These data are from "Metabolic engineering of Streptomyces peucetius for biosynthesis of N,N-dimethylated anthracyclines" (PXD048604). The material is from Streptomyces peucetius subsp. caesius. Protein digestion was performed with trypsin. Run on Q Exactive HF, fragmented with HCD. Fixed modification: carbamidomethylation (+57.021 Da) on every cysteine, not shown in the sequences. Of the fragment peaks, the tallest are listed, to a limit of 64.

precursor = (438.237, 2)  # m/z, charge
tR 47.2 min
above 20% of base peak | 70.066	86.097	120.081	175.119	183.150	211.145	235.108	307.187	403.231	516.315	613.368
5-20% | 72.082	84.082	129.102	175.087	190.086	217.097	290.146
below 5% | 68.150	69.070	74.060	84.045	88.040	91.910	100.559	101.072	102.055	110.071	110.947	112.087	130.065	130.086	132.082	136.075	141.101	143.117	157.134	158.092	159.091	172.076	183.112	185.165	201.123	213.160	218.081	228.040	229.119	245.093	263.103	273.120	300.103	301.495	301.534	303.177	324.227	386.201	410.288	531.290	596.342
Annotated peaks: 235.108: a2; 70.066: imm(P); 403.231: y3; 183.150: internal-PI-CO; 613.368: y5; 307.187: y5++; 175.119: y1; 516.315: y4; 120.081: imm(F); 86.097: imm(L/I); 211.145: internal-PI; 290.146: y2; 273.120: y2-NH3; 263.103: b2; 158.092: y1-NH3; 386.201: y3-NH3; 596.342: y5-NH3; 112.087: imm(R-NH3); 201.123: internal-LD-CO; 88.040: a1; 245.093: b2-H2O; 324.227: internal-PIL; 229.119: internal-LD
Top hit: DFPILDR
Confidence: 99%
Modified residues: none | Backbone bonds with an ion: 5 of 6 | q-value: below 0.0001 | Protein's organism: Streptomyces peucetius | Measured neutral mass: 874.459 Da